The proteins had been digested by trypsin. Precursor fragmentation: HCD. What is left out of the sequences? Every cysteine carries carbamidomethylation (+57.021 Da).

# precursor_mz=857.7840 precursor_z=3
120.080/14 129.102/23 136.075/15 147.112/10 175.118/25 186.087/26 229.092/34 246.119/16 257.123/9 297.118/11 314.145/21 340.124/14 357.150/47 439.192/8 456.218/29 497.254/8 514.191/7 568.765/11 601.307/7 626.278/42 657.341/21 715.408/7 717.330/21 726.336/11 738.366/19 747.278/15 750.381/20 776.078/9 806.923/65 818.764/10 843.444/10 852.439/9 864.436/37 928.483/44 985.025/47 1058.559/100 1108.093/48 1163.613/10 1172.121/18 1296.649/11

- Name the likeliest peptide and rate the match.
  * [+43.0058]-GQQVFLKDIWPTRDEIQAVER (99%)

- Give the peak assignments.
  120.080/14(immonium F) 129.102/23(?) 136.075/15(?) 147.112/10(?) 175.118/25(y1) 186.087/26(?) 229.092/34(b2) 246.119/16(?) 257.123/9(int(QQ)) 297.118/11(?) 314.145/21(?) 340.124/14(b3-NH3) 357.150/47(b3) 439.192/8(b4-NH3) 456.218/29(b4) 497.254/8(?) 514.191/7(?) 568.765/11(?) 601.307/7(?) 626.278/42(?) 657.341/21(y11++) 715.408/7(y6) 717.330/21(?) 726.336/11(?) 738.366/19(?) 747.278/15(?) 750.381/20(y12++) 776.078/9(?) 806.923/65(b13++) 818.764/10(?) 843.444/10(?) 852.439/9(?) 864.436/37(b14++) 928.483/44(y15++) 985.025/47(y16++) 1058.559/100(y17++) 1108.093/48(y18++) 1163.613/10(y19-NH3++) 1172.121/18(y19++) 1296.649/11(y11-NH3)

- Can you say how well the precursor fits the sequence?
  Computed m/z 857.7820, giving +2.3 ppm error.

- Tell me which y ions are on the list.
  y1, y6, y11, y12, y15, y16, y17, y18 and y19.